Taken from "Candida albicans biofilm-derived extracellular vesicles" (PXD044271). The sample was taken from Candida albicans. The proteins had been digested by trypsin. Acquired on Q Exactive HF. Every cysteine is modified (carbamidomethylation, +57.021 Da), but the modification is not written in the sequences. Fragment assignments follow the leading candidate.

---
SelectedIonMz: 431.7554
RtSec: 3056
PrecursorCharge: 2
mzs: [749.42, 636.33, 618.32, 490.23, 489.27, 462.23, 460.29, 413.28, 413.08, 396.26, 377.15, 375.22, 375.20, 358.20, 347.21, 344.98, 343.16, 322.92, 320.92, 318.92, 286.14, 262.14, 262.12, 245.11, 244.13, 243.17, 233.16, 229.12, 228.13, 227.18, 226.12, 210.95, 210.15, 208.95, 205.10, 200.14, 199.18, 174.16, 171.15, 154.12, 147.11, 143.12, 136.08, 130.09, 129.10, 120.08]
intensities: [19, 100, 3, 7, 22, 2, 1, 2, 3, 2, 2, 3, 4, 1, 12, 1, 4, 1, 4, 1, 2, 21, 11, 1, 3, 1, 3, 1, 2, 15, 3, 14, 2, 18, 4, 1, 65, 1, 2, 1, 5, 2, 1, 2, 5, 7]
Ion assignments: 147.11 is y1+ +K, 262.14 is y2+ +D, 375.22 is y3+ +I, 489.27 is y5+ +GG, 636.33 is y6+ +F, 749.42 is y7+ +I, 227.18 is b2+ +II, 129.10 is y1-H2O+, 130.09 is y1-NH3+, 244.13 is y2-H2O+, 245.11 is y2-NH3+, 618.32 is y6-H2O+, 199.18 is a2+, 205.10 is internal FG, 228.13 is internal GGI, 229.12 is internal ID, 262.12 is internal FGG, 286.14 is internal GID, 343.16 is internal GGID, 375.20 is internal IFGG, 120.08 is imm(F)
Putative peptide: IIFGGIDK (confidence 0.99)
Formula: C41H67N9O11
Monoisotopic mass: 861.4960 Da
Share of listed intensity explained: 77%
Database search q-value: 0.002
Observed mass: 861.496 Da